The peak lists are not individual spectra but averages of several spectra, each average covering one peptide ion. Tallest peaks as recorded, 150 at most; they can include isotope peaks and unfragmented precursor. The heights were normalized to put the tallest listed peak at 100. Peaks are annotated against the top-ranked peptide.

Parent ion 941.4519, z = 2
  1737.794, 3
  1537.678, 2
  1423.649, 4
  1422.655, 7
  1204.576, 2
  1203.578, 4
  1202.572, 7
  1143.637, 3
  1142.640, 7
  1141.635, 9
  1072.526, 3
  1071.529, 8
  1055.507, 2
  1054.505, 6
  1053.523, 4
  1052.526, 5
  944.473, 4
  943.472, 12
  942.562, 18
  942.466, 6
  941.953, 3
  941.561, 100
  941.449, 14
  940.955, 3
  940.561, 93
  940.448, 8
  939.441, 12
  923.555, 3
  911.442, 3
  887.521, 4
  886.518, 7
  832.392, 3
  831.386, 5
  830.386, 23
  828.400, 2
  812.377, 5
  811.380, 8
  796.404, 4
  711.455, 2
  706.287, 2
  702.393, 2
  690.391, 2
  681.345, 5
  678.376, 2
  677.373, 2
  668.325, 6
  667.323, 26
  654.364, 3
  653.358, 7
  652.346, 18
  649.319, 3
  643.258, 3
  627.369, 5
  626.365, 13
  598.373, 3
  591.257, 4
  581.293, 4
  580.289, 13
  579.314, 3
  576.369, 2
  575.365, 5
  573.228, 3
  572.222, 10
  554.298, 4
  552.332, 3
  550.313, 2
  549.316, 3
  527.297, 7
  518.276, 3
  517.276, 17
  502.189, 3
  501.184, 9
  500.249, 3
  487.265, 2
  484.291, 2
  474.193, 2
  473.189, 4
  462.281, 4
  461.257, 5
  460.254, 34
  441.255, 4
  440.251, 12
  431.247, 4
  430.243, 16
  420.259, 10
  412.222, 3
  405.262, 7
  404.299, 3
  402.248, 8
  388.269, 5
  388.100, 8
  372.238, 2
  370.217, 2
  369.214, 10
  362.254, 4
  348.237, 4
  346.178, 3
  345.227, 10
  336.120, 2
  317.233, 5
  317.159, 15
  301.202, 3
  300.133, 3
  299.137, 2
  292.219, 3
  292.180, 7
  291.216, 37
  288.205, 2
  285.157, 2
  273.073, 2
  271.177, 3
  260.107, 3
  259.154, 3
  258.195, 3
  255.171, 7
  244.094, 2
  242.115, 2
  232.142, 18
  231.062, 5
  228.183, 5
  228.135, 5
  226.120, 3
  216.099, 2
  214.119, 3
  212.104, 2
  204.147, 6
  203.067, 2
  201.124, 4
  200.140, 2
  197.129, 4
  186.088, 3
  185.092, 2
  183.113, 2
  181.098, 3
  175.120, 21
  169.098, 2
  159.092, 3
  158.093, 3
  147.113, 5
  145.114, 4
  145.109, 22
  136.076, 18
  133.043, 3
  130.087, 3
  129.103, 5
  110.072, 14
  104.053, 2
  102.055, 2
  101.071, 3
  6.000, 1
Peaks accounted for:
291.216 → y1
420.259 → y2
580.289 → y3
667.323 → y4
830.386 → y5
943.472 → y6
1071.529 → y7
1202.572 → y8
1422.655 → y10
1537.678 → y11
232.142 → b1
345.227 → b2
460.254 → b3
517.276 → b4
811.380 → b6
939.441 → b7
1052.526 → b8
402.248 → y2-H2O
649.319 → y4-H2O
1054.505 → y7-NH3
204.147 → a1
317.233 → a2
911.442 → a7
941.449 → parent++
260.107 → internal-MQ
336.120 → internal-DGY
101.071 → immonium Q
102.055 → immonium E
104.053 → immonium M
133.043 → immonium C(cam)
136.076 → immonium Y
145.109 → tag ion
292.219 → y1 iso1
461.257 → b3 iso1
518.276 → b4 iso1
581.293 → y3 iso1
668.325 → y4 iso1
812.377 → b6 iso1
831.386 → y5 iso1
832.392 → y5 iso2
940.448 → b7 iso1
941.953 → parent++ iso1
942.466 → parent++ iso2
944.473 → y6 iso1
1053.523 → b8 iso1
1055.507 → y7-NH3 iso1
1072.526 → y7 iso1
1203.578 → y8 iso1
1204.576 → y8 iso2
1423.649 → y10 iso1
Proposed peptides:
#1 [+144.1021]-SIDGYMQLYSC[+57.0215]EK[+144.1021], firm, 99%
Modifications: an iTRAQ 4-plex tag on the N-terminus, carbamidomethylation on C11 and an iTRAQ 4-plex tag on K13
Formula: C76[13C]6H128N18[15N]2O26S2
Share of listed intensity explained: 39%
Bond coverage: 12 of 12
Order taken from the database: none

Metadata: Organism: Plasmodium falciparum. Fragmentation by HCD.